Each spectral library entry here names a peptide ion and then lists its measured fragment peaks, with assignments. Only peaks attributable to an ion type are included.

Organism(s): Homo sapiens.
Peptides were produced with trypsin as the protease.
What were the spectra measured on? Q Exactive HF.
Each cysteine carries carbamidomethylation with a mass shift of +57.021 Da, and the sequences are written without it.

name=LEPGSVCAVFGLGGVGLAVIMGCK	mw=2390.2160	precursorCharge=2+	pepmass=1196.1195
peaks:
	peak 129.102 I=17 y1-18
	peak 133.043 I=6 immonium C(cam)
	peak 147.113 I=8 y1
	peak 155.081 I=21 internal PG
	peak 215.139 I=21 a2
	peak 224.102 I=27 internal PGS-18
	peak 232.075 I=9 internal CA
	peak 242.113 I=39 internal PGS
	peak 243.134 I=18 b2
	peak 307.143 I=24 y2
	peak 331.143 I=45 internal VCA
	peak 341.181 I=47 internal PGSV
	peak 364.165 I=70 y3
	peak 430.211 I=7 internal VCAV
	peak 495.207 I=100 y4
	peak 501.210 I=32 internal PGSVC
	peak 572.250 I=56 internal PGSVCA
	peak 608.290 I=93 y5
	peak 707.359 I=34 y6
	peak 778.395 I=43 y7
	peak 814.374 I=8 b8
	peak 891.468 I=9 y8
	peak 913.445 I=10 b9
	peak 948.498 I=81 y9
	peak 1066.030 I=7 y22-18^2+
	peak 1075.054 I=30 y22^2+
	peak 1104.583 I=27 y11
	peak 1161.609 I=94 y12
	peak 1274.677 I=23 y13
	peak 1331.722 I=79 y14
	peak 1478.787 I=97 y15
	peak 1577.838 I=25 y16
	peak 1648.866 I=7 y17
ID confidence: 0.99

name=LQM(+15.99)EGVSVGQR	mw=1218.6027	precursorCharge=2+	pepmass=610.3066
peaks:
	peak 175.119 I=25 y1
	peak 225.123 I=27 b2-17
	peak 242.150 I=53 b2
	peak 259.075 I=19 internal M(+15.99)E-18
	peak 276.104 I=6 internal QM(+15.99)
	peak 277.086 I=8 internal M(+15.99)E
	peak 334.106 I=6 internal M(+15.99)EG
	peak 343.171 I=4 y3-17
	peak 360.198 I=36 y3
	peak 389.185 I=7 b3
	peak 459.266 I=14 y4
	peak 544.758 I=27 y10-18^2+
	peak 546.299 I=66 y5
	peak 645.366 I=22 y6
	peak 702.390 I=67 y7
	peak 831.434 I=59 y8
	peak 914.471 I=100 y9-64
	peak 978.463 I=43 y9
ID confidence: 0.99

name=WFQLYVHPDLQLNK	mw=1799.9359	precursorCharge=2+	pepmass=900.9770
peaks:
	peak 101.072 I=36 immonium Q
	peak 110.072 I=29 immonium H
	peak 120.081 I=10 immonium F
	peak 129.102 I=48 y1-18
	peak 130.087 I=14 y1-17
	peak 136.076 I=15 immonium Y
	peak 147.113 I=12 y1
	peak 159.092 I=57 immonium W
	peak 214.155 I=9 internal QL-28
	peak 242.152 I=8 internal QL
	peak 261.156 I=34 y2
	peak 276.135 I=8 internal FQ
	peak 306.160 I=52 a2
	peak 334.155 I=42 b2
	peak 374.240 I=26 y3
	peak 389.218 I=11 internal FQL
	peak 405.214 I=8 internal QLY
	peak 445.187 I=11 b3-17
	peak 454.228 I=27 internal PDLQ
	peak 462.214 I=49 b3
	peak 567.316 I=13 internal PDLQL
	peak 605.318 I=7 y10-17^2+
	peak 615.383 I=34 y5
	peak 725.888 I=8 y12-17^2+
	peak 827.462 I=100 y7
	peak 964.514 I=39 y8
	peak 1063.585 I=15 y9
	peak 1410.675 I=9 b11-17
ID confidence: 0.99